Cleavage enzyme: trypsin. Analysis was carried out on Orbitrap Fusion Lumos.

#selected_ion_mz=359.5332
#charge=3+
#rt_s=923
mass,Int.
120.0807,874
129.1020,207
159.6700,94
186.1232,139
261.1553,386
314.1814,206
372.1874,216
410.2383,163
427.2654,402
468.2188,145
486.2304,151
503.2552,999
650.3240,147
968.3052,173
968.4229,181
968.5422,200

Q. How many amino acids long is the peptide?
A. Peptide length = 9 residues.

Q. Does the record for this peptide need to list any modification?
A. Negative.

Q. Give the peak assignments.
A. 120.08 is imm F; 129.10 is y1-H2O; 186.12 is b2; 261.16 is y2; 314.18 is b3; 372.19 is y3-NH3; 410.24 is b4-NH3; 427.27 is b4; 486.23 is y4-NH3; 503.26 is y4; 650.32 is y5

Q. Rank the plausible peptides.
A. GKQLFNQNK (secure, 99%)

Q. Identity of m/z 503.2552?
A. The annotation at m/z 503.2552 is y4, which stands for the last 4 residues (NQNK), charge 1+.

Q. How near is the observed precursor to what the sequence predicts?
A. The m/z calculates to 359.5331, so the error is +0.3 ppm.

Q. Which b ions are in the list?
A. b2, b3 and b4.

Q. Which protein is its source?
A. peptidylprolyl isomerase (SS50377_14235, V6LN68), residues 157 to 165.